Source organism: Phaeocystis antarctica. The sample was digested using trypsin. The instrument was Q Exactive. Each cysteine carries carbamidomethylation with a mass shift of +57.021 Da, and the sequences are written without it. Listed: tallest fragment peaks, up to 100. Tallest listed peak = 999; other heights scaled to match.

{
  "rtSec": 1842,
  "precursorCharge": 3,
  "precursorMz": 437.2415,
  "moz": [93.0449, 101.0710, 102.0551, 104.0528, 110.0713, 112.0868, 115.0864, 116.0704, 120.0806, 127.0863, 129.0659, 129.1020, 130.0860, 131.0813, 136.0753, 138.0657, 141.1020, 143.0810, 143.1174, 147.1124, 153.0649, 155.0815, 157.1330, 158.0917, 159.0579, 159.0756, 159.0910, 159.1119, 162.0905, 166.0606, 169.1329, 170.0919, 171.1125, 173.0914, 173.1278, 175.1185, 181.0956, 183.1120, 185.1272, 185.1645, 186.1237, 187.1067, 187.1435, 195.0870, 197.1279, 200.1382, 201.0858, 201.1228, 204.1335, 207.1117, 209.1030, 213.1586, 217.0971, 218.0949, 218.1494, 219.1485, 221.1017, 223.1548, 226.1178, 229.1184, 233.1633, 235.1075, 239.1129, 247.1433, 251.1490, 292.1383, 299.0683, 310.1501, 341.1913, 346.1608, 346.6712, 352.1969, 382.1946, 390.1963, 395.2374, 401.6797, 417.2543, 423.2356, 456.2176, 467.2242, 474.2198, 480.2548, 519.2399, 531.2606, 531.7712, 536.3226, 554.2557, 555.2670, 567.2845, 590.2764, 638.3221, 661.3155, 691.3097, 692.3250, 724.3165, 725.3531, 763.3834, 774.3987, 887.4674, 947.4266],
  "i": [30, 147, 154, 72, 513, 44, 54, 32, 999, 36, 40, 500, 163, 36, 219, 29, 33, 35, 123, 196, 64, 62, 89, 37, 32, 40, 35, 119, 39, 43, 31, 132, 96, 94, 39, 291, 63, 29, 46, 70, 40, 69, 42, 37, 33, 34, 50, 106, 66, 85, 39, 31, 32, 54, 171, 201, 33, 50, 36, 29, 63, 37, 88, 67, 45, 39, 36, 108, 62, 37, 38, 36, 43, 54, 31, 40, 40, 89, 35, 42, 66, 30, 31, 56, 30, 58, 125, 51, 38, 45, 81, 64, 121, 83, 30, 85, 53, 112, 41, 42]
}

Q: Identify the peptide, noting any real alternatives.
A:
- IATHILAAEGDAK [0.99]

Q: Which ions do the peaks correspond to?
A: 102.0551 is immonium E | 110.0713 is immonium H | 129.1020 is y1-H2O | 130.0860 is y1-NH3 | 147.1124 is y1 | 157.1330 is a2 | 185.1272 is b2 | 200.1382 is y2-H2O | 201.1228 is y2-NH3 | 218.1494 is y2 | 292.1383 is internal-ATH-H2O | 310.1501 is internal-ATH | 352.1969 is internal-THI | 390.1963 is y4 | 395.2374 is a4 | 423.2356 is b4 | 519.2399 is y5 | 536.3226 is b5 | 590.2764 is y6 | 661.3155 is y7 | 774.3987 is y8 | 887.4674 is y9

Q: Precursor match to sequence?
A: The theoretical m/z is 437.2419, which gives an error of -0.8 ppm.

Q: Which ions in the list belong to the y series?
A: y1, y2, y4, y5, y6, y7, y8 and y9.